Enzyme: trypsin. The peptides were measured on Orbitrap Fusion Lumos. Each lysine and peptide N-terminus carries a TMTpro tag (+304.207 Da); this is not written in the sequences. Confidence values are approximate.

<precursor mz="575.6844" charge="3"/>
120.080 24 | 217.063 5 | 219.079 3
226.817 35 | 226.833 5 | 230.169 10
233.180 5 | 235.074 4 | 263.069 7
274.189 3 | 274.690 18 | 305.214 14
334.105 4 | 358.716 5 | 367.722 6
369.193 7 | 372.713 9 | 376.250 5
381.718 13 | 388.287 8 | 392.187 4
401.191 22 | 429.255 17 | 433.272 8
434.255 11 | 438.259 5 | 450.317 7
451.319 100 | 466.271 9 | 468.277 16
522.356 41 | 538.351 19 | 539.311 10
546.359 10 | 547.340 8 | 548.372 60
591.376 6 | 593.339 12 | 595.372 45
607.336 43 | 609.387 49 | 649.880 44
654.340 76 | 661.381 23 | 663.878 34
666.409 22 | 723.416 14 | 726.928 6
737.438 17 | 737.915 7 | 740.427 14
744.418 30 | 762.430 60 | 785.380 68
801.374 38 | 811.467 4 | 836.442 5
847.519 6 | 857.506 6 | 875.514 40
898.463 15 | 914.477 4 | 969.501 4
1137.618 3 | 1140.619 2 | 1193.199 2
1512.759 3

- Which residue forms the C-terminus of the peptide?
  It is lysine (K).

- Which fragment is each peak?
  y1 451.319, y2 538.351, y3 595.372, y4 666.409, b1 376.250, b2 433.272, b3 546.359, b4 661.381, b5 762.430, b6 875.514, b5-H2O 744.418, b6-H2O 857.506, a6 847.519, tag ion 305.214

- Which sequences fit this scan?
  {"AGIDTIIAAGSK": "99%"}

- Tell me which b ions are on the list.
  b1, b2, b3, b4, b5 and b6.

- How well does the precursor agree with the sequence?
  theoretical_mz=575.6849; error=-0.9 ppm.